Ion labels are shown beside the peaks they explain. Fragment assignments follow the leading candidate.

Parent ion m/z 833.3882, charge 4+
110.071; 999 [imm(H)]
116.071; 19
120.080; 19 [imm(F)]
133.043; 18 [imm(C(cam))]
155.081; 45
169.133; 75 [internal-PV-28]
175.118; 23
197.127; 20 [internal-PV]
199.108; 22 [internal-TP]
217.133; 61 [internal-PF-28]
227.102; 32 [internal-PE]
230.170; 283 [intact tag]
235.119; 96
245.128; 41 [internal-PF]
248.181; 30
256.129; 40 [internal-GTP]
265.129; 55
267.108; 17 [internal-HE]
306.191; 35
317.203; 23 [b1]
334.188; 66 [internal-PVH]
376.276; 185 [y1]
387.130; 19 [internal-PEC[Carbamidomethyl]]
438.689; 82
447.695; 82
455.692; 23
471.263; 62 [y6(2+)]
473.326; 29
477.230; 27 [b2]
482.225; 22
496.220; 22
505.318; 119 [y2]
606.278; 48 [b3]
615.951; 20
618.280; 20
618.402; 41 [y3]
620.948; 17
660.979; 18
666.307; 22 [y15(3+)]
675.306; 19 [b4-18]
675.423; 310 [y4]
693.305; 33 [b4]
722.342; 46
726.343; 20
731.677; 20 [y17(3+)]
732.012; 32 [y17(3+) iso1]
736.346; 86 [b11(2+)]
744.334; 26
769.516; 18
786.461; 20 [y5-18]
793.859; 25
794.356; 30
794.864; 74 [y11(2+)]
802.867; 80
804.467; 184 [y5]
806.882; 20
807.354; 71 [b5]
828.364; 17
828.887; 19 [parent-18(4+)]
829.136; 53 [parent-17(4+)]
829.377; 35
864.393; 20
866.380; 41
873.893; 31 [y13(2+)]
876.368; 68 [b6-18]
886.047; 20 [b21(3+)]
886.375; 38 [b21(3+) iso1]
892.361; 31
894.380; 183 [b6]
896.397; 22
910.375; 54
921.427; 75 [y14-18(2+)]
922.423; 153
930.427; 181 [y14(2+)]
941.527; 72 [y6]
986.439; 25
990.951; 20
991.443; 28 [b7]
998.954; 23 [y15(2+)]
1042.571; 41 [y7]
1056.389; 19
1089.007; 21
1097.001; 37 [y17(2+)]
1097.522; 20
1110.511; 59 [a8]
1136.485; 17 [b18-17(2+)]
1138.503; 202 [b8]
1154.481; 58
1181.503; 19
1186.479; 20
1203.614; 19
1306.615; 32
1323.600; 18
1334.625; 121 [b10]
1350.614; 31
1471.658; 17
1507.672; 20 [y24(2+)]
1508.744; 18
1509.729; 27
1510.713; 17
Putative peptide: [TMT6plex]-SC[Carbamidomethyl]ESNSPFPVHP[Oxidation]GTPEC[Carbamidomethyl]C[Carbamidomethyl]THEGLEK[TMT6plex] - toss-up, 60%
Measured neutral mass: 3329.524 Da

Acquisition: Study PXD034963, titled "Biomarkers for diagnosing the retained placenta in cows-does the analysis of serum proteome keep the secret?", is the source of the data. The sample is from Bos taurus. Conditions of this sample: material: serum; time: 12-24 h after calving; mixed groups: retained placenta and physiologic puerperium samples plus pooled internal standard. Proteolysis: trypsin. These spectra were measured on Q Exactive.